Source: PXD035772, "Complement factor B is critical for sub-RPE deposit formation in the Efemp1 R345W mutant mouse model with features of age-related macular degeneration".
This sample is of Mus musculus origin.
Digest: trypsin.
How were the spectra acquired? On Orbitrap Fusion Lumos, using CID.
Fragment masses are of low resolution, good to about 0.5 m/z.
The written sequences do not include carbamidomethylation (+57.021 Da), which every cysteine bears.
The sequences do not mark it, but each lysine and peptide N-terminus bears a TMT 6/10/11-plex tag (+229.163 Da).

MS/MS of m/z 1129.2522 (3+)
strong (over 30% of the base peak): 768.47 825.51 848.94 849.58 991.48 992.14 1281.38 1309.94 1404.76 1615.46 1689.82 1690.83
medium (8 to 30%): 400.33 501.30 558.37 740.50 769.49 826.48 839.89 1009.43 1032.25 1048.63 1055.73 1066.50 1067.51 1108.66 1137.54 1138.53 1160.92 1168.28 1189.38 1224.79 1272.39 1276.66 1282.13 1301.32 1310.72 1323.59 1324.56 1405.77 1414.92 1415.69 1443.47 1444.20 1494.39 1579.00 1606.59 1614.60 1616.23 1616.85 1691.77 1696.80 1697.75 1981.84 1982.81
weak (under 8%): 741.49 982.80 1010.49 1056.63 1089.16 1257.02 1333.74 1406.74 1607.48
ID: not identified